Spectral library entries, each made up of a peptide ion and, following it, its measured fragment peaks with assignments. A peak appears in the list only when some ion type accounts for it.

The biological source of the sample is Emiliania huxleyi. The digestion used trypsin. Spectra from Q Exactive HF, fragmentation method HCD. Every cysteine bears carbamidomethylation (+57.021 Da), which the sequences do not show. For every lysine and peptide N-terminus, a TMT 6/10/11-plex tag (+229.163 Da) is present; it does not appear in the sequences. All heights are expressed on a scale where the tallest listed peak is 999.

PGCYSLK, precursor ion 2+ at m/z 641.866
136.076 42 immonium Y
230.170 999 whole tag
376.276 278 y1
384.245 49 b2
489.360 66 y2
516.281 56 a3
544.275 73 b3
576.392 83 y3
679.343 35 a4
707.339 34 b4
739.456 22 y4
794.370 45 b5
907.454 27 b6
Reliability: 98%

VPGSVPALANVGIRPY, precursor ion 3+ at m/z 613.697
141.102 450 PA-CO internal
169.097 747 PA internal
186.088 83 AN internal
186.124 94 NV-CO internal
214.119 78 NV internal
230.171 826 whole tag
254.161 86 RP internal
279.134 375 y2
282.181 296 PAL internal
301.244 381 a1
327.214 201 GIR internal
329.239 999 b1
353.218 86 PALA internal
418.208 87 y3-NH3
435.235 129 y3
483.313 74 b3
542.350 84 a4
548.320 77 y4
552.335 268 b4-H2O
570.345 530 b4
605.341 519 y5
641.419 186 a5
651.403 110 b5-H2O
669.414 747 b5
704.409 111 y6
818.451 112 y7
837.504 170 b7
889.489 106 y8
Reliability: 99%

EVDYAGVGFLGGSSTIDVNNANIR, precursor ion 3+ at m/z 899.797
120.081 999 immonium F
136.076 128 immonium Y
157.097 63 GV internal
158.093 68 y1-NH3
175.119 360 y1
214.119 64 VN internal
230.170 654 whole tag
288.203 101 y2
359.213 106 b1
402.245 82 y3
458.281 74 b2
473.283 93 y4
573.309 358 b3
587.326 74 y5
701.369 190 y6
736.372 238 b4
800.438 137 y7
807.409 186 b5
864.431 689 b6
915.465 170 y8
963.499 133 b7
1020.521 370 b8
Reliability: 99%